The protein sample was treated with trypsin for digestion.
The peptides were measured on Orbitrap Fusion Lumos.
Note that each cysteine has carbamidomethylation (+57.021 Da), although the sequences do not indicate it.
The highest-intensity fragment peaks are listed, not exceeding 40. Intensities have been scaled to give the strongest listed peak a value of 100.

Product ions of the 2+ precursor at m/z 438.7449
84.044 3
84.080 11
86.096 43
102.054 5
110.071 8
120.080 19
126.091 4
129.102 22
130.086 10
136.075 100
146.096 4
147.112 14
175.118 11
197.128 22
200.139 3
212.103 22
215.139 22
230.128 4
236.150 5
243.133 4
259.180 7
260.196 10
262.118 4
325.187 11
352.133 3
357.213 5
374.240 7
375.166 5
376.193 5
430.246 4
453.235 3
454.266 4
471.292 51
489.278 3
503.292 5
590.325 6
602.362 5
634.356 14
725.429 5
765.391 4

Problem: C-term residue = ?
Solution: The residue is lysine (K).

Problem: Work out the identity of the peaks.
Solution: 147.112 y1 +K | 260.196 y2 +L | 374.240 y3 +N | 471.292 y4 +P | 236.150 y4++ | 634.356 y5 +Y | 243.133 b2 +EL | 129.102 y1-H2O | 130.086 y1-NH3 | 357.213 y3-NH3 | 454.266 y4-NH3 | 102.054 a1 | 215.139 a2 | 212.103 internal-PN | 325.187 internal-PNL | 375.166 internal-YPN | 84.044 E-H2O immonium | 84.080 K-NH3 immonium | 86.096 L/I immonium | 136.075 Y immonium

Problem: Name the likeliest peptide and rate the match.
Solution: ELYPNLK
Confidence in the match: near certain
Other contenders: none close